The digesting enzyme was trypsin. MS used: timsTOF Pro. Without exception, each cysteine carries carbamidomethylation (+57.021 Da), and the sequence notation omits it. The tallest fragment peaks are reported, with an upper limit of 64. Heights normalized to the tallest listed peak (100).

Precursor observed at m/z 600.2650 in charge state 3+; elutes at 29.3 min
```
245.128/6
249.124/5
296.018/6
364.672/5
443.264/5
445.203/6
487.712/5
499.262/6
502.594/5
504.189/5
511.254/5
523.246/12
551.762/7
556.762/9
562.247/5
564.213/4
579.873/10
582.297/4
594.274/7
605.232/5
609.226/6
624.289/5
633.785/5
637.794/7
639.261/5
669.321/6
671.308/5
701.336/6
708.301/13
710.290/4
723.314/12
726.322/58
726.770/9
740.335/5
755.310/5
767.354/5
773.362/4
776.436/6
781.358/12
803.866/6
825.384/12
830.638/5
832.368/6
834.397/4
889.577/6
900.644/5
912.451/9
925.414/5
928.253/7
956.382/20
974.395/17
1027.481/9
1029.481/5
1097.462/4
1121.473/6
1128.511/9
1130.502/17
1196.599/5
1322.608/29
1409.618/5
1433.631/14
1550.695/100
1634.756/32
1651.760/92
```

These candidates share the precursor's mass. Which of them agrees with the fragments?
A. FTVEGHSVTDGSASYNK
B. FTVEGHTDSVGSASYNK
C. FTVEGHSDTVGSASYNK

Answer: B (FTVEGHTDSVGSASYNK). b and y ions matched: 11 for A, 14 for B and 12 for C.

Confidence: probable
Peak annotations: [(249.12, "b2"), (487.71, "b9++"), (511.25, "y4"), (556.76, "b11-H2O++"), (582.30, "y5"), (594.27, "p-H2O+++"), (624.29, "y12-H2O++"), (669.32, "y6"), (671.31, "b6"), (726.32, "y14++"), (767.35, "y15-NH3++"), (912.45, "y9"), (1027.48, "y10"), (1128.51, "y11"), (1130.50, "b11"), (1322.61, "y13"), (1433.63, "y14-H2O"), (1550.70, "y15"), (1634.76, "y16-NH3"), (1651.76, "y16")]